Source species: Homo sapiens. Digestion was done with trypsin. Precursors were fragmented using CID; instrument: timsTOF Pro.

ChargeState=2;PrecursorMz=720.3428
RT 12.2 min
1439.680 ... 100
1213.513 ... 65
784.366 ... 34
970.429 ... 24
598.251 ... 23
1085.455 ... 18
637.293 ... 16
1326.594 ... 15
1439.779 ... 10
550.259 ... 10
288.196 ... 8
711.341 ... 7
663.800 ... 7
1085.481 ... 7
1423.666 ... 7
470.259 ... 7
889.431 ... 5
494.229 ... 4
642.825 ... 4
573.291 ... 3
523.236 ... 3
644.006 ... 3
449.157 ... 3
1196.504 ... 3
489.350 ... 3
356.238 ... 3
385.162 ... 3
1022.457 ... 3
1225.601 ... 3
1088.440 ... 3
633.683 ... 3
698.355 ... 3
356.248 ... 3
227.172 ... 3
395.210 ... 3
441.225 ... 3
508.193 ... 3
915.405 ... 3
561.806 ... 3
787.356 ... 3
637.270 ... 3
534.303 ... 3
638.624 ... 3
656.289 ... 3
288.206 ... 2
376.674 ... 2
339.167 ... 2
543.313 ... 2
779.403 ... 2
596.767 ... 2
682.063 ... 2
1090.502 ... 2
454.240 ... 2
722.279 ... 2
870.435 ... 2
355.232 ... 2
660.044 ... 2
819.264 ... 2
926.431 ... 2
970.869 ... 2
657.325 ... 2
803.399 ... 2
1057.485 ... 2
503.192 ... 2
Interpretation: LLQDGEFSM(+15.99)DLR (99%)
Monoisotopic mass: 1438.6762 Da; Mass error: -3.6 ppm; Matched intensity: 69%; Bond coverage: 8 of 11; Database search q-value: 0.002; Taxon: Homo sapiens; Peptide ends: one end was not made by the enzyme; Order taken from the database: G5-E6, M9-D10, L11-R12
Peak labels:
1439.68,p+
1213.51,y10+
784.37,y6+
970.43,y8+
598.25,y10-H2O++
1085.46,y9+
637.29,y5+
1326.59,y11+
550.26,y4+
711.34,p-H2O++
663.80,y11++
470.26,b4+
1196.50,y10-NH3+
227.17,b2+
288.21,y2+
355.23,b3+
803.40,b7+